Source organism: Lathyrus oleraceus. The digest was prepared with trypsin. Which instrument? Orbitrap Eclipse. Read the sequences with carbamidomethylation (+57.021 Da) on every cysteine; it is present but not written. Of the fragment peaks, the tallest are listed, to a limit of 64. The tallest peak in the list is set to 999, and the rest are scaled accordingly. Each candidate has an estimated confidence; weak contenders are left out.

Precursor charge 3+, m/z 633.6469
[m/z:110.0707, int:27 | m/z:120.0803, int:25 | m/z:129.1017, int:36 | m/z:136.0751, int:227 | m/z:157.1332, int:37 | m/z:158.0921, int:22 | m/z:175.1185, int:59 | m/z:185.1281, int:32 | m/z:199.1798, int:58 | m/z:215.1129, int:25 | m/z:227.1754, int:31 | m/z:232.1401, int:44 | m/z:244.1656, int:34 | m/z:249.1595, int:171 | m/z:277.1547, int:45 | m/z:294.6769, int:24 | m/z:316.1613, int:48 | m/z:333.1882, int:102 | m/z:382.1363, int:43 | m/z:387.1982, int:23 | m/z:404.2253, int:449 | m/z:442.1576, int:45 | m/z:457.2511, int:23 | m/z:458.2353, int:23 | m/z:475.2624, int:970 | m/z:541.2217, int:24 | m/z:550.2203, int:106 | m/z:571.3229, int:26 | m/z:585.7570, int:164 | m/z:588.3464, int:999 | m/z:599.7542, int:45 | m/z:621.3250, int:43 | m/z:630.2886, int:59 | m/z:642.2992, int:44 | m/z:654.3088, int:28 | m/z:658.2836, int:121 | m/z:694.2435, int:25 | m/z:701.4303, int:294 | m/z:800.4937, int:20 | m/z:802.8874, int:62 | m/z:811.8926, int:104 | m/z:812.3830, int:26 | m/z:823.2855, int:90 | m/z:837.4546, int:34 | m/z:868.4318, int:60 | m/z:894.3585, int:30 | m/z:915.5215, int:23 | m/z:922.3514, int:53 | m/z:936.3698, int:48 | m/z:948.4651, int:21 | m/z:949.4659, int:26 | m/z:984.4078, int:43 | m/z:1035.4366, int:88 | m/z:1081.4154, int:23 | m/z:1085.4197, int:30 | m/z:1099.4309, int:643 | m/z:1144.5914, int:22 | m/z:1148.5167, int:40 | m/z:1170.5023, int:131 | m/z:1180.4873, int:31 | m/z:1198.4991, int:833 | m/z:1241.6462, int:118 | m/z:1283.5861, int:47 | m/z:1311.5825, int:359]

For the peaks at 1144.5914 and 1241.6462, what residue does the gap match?
Gap 97.0548: proline (P), residue mass 97.0528.

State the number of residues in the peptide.
Peptide length = 18 residues.

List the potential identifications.
YLEDHPGGDDVILAATGR
Confidence: 0.99

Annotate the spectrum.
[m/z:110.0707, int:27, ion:H immonium | m/z:120.0803, int:25, ion:? | m/z:129.1017, int:36, ion:? | m/z:136.0751, int:227, ion:Y immonium | m/z:157.1332, int:37, ion:internal-LA-CO | m/z:158.0921, int:22, ion:y1-NH3 | m/z:175.1185, int:59, ion:y1 | m/z:185.1281, int:32, ion:internal-LA | m/z:199.1798, int:58, ion:internal-IL-CO | m/z:215.1129, int:25, ion:y2-NH3 | m/z:227.1754, int:31, ion:internal-IL | m/z:232.1401, int:44, ion:y2 | m/z:244.1656, int:34, ion:? | m/z:249.1595, int:171, ion:a2 | m/z:277.1547, int:45, ion:b2 | m/z:294.6769, int:24, ion:y6++ | m/z:316.1613, int:48, ion:y3-NH3 | m/z:333.1882, int:102, ion:y3 | m/z:382.1363, int:43, ion:internal-EDH | m/z:387.1982, int:23, ion:y4-NH3 | m/z:404.2253, int:449, ion:y4 | m/z:442.1576, int:45, ion:internal-PGGDD | m/z:457.2511, int:23, ion:y5-H2O | m/z:458.2353, int:23, ion:y5-NH3 | m/z:475.2624, int:970, ion:y5 | m/z:541.2217, int:24, ion:internal-PGGDDV | m/z:550.2203, int:106, ion:b10++ | m/z:571.3229, int:26, ion:y6-NH3 | m/z:585.7570, int:164, ion:? | m/z:588.3464, int:999, ion:y6 | m/z:599.7542, int:45, ion:b11++ | m/z:621.3250, int:43, ion:y13++ | m/z:630.2886, int:59, ion:a5 | m/z:642.2992, int:44, ion:? | m/z:654.3088, int:28, ion:? | m/z:658.2836, int:121, ion:b5 | m/z:694.2435, int:25, ion:? | m/z:701.4303, int:294, ion:y7 | m/z:800.4937, int:20, ion:y8 | m/z:802.8874, int:62, ion:y16-H2O++ | m/z:811.8926, int:104, ion:y16++ | m/z:812.3830, int:26, ion:? | m/z:823.2855, int:90, ion:? | m/z:837.4546, int:34, ion:? | m/z:868.4318, int:60, ion:y17++ | m/z:894.3585, int:30, ion:? | m/z:915.5215, int:23, ion:y9 | m/z:922.3514, int:53, ion:? | m/z:936.3698, int:48, ion:? | m/z:948.4651, int:21, ion:? | m/z:949.4659, int:26, ion:? | m/z:984.4078, int:43, ion:b9 | m/z:1035.4366, int:88, ion:? | m/z:1081.4154, int:23, ion:b10-H2O | m/z:1085.4197, int:30, ion:? | m/z:1099.4309, int:643, ion:b10 | m/z:1144.5914, int:22, ion:y12 | m/z:1148.5167, int:40, ion:? | m/z:1170.5023, int:131, ion:a11 | m/z:1180.4873, int:31, ion:b11-H2O | m/z:1198.4991, int:833, ion:b11 | m/z:1241.6462, int:118, ion:y13 | m/z:1283.5861, int:47, ion:a12 | m/z:1311.5825, int:359, ion:b12]

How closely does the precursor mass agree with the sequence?
Error in ppm: +1.0 (calculated m/z 633.6463).